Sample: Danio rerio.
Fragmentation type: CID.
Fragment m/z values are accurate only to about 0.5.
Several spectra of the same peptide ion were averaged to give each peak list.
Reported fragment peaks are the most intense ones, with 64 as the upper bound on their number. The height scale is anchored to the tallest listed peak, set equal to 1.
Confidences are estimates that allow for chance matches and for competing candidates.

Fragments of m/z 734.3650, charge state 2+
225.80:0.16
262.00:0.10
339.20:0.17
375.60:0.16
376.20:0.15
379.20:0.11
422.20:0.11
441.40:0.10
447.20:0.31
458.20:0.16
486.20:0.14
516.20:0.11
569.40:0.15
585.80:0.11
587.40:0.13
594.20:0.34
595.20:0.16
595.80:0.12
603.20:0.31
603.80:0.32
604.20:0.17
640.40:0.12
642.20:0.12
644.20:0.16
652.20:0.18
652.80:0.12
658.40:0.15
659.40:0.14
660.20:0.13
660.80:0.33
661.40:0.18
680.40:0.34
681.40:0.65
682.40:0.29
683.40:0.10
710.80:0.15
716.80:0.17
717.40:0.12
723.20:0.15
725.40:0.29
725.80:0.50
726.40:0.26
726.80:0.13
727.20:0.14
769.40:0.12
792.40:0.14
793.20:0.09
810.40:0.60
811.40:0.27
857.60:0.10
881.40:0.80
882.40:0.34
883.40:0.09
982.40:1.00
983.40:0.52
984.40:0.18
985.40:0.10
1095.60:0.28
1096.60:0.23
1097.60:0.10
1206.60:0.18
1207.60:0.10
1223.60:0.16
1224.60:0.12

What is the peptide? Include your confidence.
{"FPQLTAESFANSR": "99%"}

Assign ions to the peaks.
376.20: y3+
441.40: y8++
447.20: y4+
458.20: a4+
486.20: b4+
569.40: b5-H2O+
587.40: b5+
594.20: y5+
595.20: y5+ iso1
640.40: b6-H2O+
658.40: b6+
660.80: y12++
681.40: y6+
682.40: y6+ iso1
725.80: parent-H2O++
769.40: b7-H2O+
792.40: y7-H2O+
810.40: y7+
811.40: y7+ iso1
881.40: y8+
882.40: y8+ iso1
982.40: y9+
983.40: y9+ iso1
1095.60: y10+
1096.60: y10+ iso1
1206.60: b11+
1207.60: b11+ iso1
1223.60: y11+
1224.60: y11+ iso1

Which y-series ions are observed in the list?
y3, y4, y5, y6, y7, y8, y9, y10, y11 and y12.

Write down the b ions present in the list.
b4, b5, b6 and b11.

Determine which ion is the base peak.
m/z 982.40 corresponds to y9+, i.e. the last 9 residues (TAESFANSR), charge 1+.

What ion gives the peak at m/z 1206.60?
That peak, m/z 1206.60, is b11+: the first 11 residues (FPQLTAESFAN), charge 1+.